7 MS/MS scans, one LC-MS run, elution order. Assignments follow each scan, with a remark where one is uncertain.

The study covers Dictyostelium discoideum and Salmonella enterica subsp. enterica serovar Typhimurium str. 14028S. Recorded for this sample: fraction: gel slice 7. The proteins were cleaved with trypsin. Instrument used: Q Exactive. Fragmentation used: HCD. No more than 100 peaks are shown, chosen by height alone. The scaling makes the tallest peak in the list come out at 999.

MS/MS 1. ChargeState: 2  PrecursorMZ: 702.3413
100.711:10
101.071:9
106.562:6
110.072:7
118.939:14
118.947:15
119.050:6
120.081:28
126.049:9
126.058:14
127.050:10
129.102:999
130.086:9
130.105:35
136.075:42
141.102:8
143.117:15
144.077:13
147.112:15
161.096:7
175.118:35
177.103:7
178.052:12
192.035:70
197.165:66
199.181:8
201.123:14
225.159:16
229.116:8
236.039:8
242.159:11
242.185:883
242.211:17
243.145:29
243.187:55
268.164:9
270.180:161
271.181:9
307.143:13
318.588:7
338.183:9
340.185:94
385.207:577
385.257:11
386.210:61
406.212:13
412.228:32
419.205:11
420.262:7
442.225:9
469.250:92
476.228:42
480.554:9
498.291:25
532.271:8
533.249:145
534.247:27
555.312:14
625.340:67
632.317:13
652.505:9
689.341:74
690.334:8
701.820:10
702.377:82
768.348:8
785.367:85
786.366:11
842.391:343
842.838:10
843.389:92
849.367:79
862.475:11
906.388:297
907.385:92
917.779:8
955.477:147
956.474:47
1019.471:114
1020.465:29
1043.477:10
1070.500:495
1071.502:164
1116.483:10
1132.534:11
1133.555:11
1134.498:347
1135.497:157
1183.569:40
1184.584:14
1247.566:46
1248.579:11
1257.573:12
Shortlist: {"[Carbamidomethyl]-VIDIGC[Carbamidomethyl]GVGGPM[Oxidation]R": "70%"}
Measured neutral mass: 1402.668 Da
Matched peaks:
129.102 a1
242.185 a2
385.207 b3
1070.500 y11-CH4SO
1134.498 y11
842.391 y9-CH4SO
906.388 y9
1071.502 y11-CH4SO isotope
270.180 b2
1135.497 y11 isotope
955.477 y10-CH4SO
533.249 y5
1019.471 y10
907.385 y9 isotope
469.250 y5-CH4SO
843.389 y9-CH4SO isotope
785.367 y8-CH4SO
849.367 y8
689.341 y7
625.340 y7-CH4SO
386.210 b3 isotope
243.187 a2 isotope
956.474 y10-CH4SO isotope
476.228 y4
130.105 a1 isotope
175.118 y1
412.228 y4-CH4SO
534.247 y5 isotope
498.291 b4
201.123 int ID-CO
555.312 b5
632.317 y6
419.205 y3
786.366 y8-CH4SO isotope
1116.483 y11-H2O
271.181 b2 isotope
229.116 int ID

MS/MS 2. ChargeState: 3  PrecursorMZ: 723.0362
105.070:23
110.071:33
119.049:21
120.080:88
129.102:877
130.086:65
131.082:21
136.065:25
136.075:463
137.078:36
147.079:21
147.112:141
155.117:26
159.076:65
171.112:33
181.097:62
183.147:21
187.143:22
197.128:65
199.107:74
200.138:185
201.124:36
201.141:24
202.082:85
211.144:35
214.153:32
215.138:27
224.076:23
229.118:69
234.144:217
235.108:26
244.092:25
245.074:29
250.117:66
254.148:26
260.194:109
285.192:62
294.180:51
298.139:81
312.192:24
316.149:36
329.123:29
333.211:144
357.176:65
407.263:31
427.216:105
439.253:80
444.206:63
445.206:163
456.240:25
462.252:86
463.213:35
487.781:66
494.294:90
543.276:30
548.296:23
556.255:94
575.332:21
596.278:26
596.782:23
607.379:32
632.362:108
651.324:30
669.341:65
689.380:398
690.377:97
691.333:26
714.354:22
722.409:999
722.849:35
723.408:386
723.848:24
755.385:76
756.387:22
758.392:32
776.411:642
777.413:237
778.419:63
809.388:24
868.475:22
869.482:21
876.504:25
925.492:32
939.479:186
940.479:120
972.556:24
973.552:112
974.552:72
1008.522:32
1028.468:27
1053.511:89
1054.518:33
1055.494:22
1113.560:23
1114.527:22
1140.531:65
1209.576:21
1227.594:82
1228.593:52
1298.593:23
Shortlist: {"AKPTIDELGTSNYSGGLEVSK at M+1": "99%"}
PTMs: none; Chemical formula: C93H152N24O35; Share of listed intensity explained: 64%; Bonds covered: 15 of 20; Measured neutral mass: 2166.087 Da (M+1 peak); Order taken from the database: A1-K2, P3-E7
Matched peaks:
129.102 y1-H2O
776.411 y8
136.075 imm Y
689.380 y7
777.413 y8 isotope
234.144 y2
939.479 y9
200.138 b2
333.211 y3
147.112 y1
940.479 y9 isotope
632.362 y6
427.216 int PTID
556.255 int PTIDE
494.294 b5-NH3
1053.511 y10
462.252 y4
202.082 int SN
1227.594 b12
298.139 int EVS-H2O
755.385 b7
199.107 int PT
229.118 int ID
130.086 y1-NH3
159.076 int GT
1140.531 y11
197.128 int TI-H2O
357.176 int GGLE
669.341 int PTIDEL
778.419 y8 2nd isotope
181.097 int PT-H2O
1228.593 b12 isotope
294.180 int PTI-H2O
137.078 imm Y isotope
201.124 int ID-CO
316.149 int EVS
171.112 int LG
1054.518 y10 isotope
758.392 y8-H2O
925.492 b9
1008.522 b10-H2O
245.074 int DE
215.138 int TI
312.192 int PTI
201.141 b2 isotope
1298.593 y13
1113.560 b11
868.475 b8
187.143 int TI-CO
756.387 b7 isotope
131.082 int GT-CO
575.332 y5
869.482 b8 isotope

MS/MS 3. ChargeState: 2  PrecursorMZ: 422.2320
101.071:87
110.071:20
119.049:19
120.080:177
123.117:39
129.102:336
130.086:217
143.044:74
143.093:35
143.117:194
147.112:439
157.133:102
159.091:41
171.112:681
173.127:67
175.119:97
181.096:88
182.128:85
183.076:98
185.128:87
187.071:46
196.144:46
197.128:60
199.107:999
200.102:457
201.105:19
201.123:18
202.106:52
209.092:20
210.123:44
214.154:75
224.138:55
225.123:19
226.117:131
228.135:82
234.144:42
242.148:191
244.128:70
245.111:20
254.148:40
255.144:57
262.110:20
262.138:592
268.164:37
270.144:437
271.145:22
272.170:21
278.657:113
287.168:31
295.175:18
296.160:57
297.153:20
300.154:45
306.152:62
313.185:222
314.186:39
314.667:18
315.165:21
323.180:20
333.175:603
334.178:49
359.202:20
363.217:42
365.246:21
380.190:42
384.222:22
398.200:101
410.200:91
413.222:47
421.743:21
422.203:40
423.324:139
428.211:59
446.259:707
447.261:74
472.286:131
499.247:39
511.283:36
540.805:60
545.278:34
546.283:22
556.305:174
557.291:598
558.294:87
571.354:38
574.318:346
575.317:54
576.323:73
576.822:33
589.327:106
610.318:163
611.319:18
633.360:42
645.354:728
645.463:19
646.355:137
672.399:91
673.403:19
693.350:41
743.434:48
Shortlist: {"[Formyl]-GLAQLADK": "85%"}
PTMs: formylation on the N-terminus; Chemical formula: C36H62N10O13; Share of listed intensity explained: 74%; Bonds covered: 6 of 7; Measured neutral mass: 842.449 Da; Order taken from the database: G1-L2
Matched peaks:
199.107 b2
645.354 y6
446.259 y4
171.112 a2
333.175 y3
557.291 y5-NH3
262.138 y2
200.102 int AQ
147.112 y1
270.144 b3
574.318 y5
129.102 y1-H2O
313.185 int LAQ
130.086 y1-NH3
242.148 a3
556.305 y5-H2O
646.355 y6 isotope
278.657 y5-H2O++
157.133 int LA-CO
398.200 b4
181.096 b2-H2O
558.294 y5-NH3 isotope
101.071 imm Q
185.128 int LA
447.261 y4 isotope
244.128 y2-H2O
428.211 int QLAD
575.317 y5 isotope
334.178 y3 isotope
413.222 precursor-H2O++
187.071 int AD
300.154 int LAD
380.190 b4-H2O
314.186 int LAQ isotope
511.283 b5
271.145 b3 isotope
384.222 int AQLA
315.165 y3-H2O
245.111 y2-NH3
323.180 y6++
201.105 int AQ isotope
314.667 y6-NH3++

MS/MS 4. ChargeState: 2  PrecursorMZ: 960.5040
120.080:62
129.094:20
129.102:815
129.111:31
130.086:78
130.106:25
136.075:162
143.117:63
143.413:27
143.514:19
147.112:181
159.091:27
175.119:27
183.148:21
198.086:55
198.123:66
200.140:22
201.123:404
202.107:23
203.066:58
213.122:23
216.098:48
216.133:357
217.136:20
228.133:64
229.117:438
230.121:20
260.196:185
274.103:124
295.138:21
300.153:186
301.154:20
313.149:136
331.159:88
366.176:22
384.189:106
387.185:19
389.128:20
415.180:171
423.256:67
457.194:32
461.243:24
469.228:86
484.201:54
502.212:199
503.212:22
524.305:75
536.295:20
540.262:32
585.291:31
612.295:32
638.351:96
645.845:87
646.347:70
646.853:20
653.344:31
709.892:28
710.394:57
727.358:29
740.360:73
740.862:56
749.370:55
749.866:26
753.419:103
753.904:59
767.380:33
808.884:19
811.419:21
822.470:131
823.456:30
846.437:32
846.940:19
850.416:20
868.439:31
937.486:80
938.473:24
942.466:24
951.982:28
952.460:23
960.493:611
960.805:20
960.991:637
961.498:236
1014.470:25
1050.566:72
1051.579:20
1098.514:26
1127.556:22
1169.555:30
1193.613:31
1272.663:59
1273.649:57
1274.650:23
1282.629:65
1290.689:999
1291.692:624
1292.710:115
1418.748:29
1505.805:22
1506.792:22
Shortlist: {"DLADSKPE[Methyl]LDALNTYLK": "90%"}
PTMs: methylation on E8; Chemical formula: C85H138N20O30; Share of listed intensity explained: 88%; Bonds covered: 15 of 16; Measured neutral mass: 1918.993 Da; Order taken from the database: D1-L2
Matched peaks:
1290.689 y11
129.102 y1-H2O
960.991 precursor++ isotope
1291.692 y11 isotope
960.493 precursor++
229.117 b2
201.123 a2
216.133 int SK
961.498 precursor++ 2nd isotope
502.212 b5
300.153 b3
260.196 y2
147.112 y1
415.180 b4
136.075 imm Y
313.149 int DSK-H2O
822.470 y7
274.103 int ADS
753.419 y13++
638.351 y5
331.159 int DSK
645.845 y11++
469.228 int PE[Methyl]LD
937.486 y8
130.086 y1-NH3
524.305 y4
740.360 b14-H2O++
1050.566 y9
646.347 y11++ isotope
423.256 y3
198.123 int SK-H2O
1282.629 b12
228.133 int LN
1272.663 y11-H2O
203.066 int DS
1273.649 y11-NH3
740.862 b14-H2O++ isotope
749.370 b14++
198.086 int NT-H2O
484.201 b5-H2O
216.098 int NT
612.295 b6-H2O
540.262 int PE[Methyl]LDA
846.437 y15++
653.344 int PE[Methyl]LDAL
1193.613 y10
585.291 b11++
1169.555 b11
727.358 b7
951.982 precursor-NH3++
709.892 y12++
1098.514 b10
749.866 b14++ isotope
130.106 y1-H2O isotope
1274.650 y11-NH3 isotope
1505.805 y13
200.140 int LN-CO
503.212 b5 isotope
230.121 b2 isotope
301.154 b3 isotope
646.853 y11++ 2nd isotope
217.136 int SK isotope
387.185 a4
846.940 y15++ isotope

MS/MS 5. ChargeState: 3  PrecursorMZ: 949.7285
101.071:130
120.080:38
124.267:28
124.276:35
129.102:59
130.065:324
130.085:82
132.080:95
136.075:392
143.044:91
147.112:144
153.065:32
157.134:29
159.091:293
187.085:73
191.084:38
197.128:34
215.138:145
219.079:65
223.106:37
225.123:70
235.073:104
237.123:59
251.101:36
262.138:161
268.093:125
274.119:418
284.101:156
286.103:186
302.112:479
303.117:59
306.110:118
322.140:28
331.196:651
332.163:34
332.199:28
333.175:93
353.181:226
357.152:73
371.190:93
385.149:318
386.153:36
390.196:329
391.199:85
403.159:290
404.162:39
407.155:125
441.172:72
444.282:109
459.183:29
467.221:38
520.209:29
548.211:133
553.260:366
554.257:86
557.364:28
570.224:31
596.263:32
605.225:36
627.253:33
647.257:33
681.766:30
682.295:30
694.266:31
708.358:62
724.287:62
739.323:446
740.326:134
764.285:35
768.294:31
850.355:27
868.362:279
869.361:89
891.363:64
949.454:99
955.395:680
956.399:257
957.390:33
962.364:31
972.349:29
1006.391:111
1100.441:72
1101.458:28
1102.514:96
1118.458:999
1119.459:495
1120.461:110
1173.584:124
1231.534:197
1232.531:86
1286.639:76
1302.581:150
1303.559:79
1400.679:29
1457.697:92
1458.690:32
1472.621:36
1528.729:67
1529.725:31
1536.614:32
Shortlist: {"DWTYGTN[Deamidated]GQWTSM[Oxidation]AIYSEGEYGADK": "80%", "DWTYGTNGQ[Deamidated]WTSM[Oxidation]AIYSEGEYGADK": "10%"}
Measured neutral mass: 2846.164 Da
Matched peaks for the leading candidate:
1118.458 y10
955.395 y9
1119.459 y10 isotope
302.112 b2
739.323 y7
274.119 a2
136.075 imm Y
553.260 y5
390.196 y4
385.149 b3-H2O
159.091 imm W
403.159 b3
868.362 y8
956.399 y9 isotope
1231.534 y11
262.138 y2
284.101 b2-H2O
1302.581 y12
147.112 y1
740.326 y7 isotope
548.211 b4-H2O
101.071 imm Q
407.155 int TSM[Oxidation]A
306.110 int SM[Oxidation]A
1006.391 b9-H2O
1120.461 y10 2nd isotope
235.073 int SM[Oxidation]
333.175 y3
869.361 y8 isotope
1232.531 y11 isotope
391.199 y4 isotope
130.085 y1-NH3
1100.441 y10-H2O
219.079 int M[Oxidation]A
724.287 b6
303.117 b2 isotope
129.102 y1-H2O
404.162 b3 isotope
191.084 int M[Oxidation]A-CO
223.106 int YS-CO
251.101 int YS
605.225 b5-H2O
386.153 b3-H2O isotope
332.163 int M[Oxidation]AI
682.295 y6
322.140 int TYG
850.355 y8-H2O

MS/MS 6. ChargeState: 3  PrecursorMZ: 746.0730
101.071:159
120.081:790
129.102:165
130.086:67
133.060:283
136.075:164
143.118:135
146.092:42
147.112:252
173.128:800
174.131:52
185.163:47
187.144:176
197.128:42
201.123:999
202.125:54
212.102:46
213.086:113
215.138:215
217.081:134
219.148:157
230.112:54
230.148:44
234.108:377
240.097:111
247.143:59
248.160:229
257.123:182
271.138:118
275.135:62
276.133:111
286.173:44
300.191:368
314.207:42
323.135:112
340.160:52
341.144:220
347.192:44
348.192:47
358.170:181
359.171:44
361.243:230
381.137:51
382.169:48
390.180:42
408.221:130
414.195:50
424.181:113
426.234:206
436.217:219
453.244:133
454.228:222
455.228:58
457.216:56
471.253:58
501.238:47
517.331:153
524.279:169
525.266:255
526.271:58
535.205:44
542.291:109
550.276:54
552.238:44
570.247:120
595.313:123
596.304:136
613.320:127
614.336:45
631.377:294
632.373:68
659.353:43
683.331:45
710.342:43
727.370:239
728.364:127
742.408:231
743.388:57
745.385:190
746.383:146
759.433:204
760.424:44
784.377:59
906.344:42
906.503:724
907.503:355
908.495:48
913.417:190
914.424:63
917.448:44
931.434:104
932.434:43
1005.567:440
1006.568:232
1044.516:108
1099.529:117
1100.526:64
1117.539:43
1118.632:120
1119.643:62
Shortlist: {"TVVFTQGPDATLVFQNGVLTK at M+1": "99%"}
PTMs: none; Chemical formula: C102H163N25O31; Share of listed intensity explained: 57%; Bonds covered: 11 of 20; Measured neutral mass: 2235.197 Da (M+1 peak); Order taken from the database: T1-V2, F4-T11, G17-V18
Matched peaks:
201.123 b2
173.128 a2
120.081 imm F
906.503 y8
1005.567 y9
300.191 b3
907.503 y8 isotope
631.377 y6
147.112 y1
1006.568 y9 isotope
742.408 y7-NH3
361.243 y3
248.160 y2
341.144 int GPDA
215.138 int TL
759.433 y7
187.144 int TL-CO
129.102 y1-H2O
101.071 imm Q
219.148 int VF-CO
517.331 y5
271.138 int NGV
1099.529 b11-H2O
213.086 int PD
276.133 int FQ
130.086 y1-NH3
1100.526 b11-H2O isotope
247.143 int VF
743.388 y14-NH3++
230.112 int TQ
202.125 b2 isotope
174.131 a2 isotope
348.192 int VFT
212.102 int TQ-H2O
286.173 int ATL
230.148 y2-H2O
1117.539 b11
197.128 int TL-H2O
314.207 int TLV

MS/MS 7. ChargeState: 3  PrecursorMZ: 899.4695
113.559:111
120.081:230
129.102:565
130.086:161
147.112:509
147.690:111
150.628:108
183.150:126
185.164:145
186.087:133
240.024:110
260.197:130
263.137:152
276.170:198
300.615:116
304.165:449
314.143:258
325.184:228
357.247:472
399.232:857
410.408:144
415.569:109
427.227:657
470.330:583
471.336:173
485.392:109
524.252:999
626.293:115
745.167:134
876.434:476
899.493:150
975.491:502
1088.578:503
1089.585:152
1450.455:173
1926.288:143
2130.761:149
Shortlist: {"AGGAGIPAFYTSTGVGTVLVEEGGFPIK at M+1": "90%"}
PTMs: none; Chemical formula: C124H191N29O38; Share of listed intensity explained: 54%; Bonds covered: 9 of 27; Measured neutral mass: 2695.387 Da (M+1 peak); Order taken from the database: A1-G3, A4-G5, P7-V18, E21-F25
Matched peaks:
399.232 a6
427.227 b6
129.102 y1-H2O
147.112 y1
1088.578 y10
975.491 y9
876.434 y8
357.247 y3
314.143 b5
120.081 imm F
130.086 y1-NH3
1089.585 y10 isotope
186.087 b3
260.197 y2